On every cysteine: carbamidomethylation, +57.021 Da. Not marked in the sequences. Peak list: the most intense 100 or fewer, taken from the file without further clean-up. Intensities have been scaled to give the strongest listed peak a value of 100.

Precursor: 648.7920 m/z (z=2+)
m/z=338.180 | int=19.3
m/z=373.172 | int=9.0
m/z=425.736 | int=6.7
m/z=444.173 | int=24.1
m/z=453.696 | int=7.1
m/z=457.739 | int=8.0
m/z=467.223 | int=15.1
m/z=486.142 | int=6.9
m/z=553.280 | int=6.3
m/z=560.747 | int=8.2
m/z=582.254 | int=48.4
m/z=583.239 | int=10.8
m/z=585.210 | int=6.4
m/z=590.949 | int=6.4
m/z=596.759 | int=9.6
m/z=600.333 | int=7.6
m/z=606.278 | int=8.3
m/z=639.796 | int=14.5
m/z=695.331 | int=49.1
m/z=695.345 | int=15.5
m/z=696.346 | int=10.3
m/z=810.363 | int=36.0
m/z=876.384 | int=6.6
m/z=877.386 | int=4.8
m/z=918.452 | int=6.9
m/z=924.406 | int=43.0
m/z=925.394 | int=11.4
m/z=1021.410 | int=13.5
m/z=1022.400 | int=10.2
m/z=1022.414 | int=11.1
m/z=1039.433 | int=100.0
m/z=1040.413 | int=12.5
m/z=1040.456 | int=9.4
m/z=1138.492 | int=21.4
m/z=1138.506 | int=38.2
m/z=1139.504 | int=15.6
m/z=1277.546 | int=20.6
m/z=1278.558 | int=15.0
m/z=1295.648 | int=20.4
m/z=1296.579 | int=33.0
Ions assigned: 338.180 = y2 | 467.223 = y3 | 582.254 = y4 | 695.331 = y5 | 810.363 = y6 | 924.406 = y7 | 1039.433 = y8 | 1138.506 = y9 | 373.172 = b4 | 453.696 = y7-H2O^2+ | 1021.410 = y8-H2O | 1022.400 = y8-NH3 | 560.747 = y9-H2O^2+ | 596.759 = y10-NH3^2+ | 585.210 = b6-NH3 | 1296.579 = precursor | 444.173 = int(VDND) | 1022.414 = y8-H2O isotope | 1139.504 = y9 isotope
Possible sequences: {"SAVDNDIDEYR": "high, 99%"}
Elemental formula: C53H81N15O23 | Error: +5.0 ppm | Matched intensity: 68% | Backbone bonds with an ion: 8 of 10 | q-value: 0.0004 | Specificity: one end was not made by the enzyme | Order not shown by the fragments: S1-A2, Y10-R11

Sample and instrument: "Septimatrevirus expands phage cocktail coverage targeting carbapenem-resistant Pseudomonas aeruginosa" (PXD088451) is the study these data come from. The proteins had been digested by trypsin. Mass spectrometer: timsTOF HT.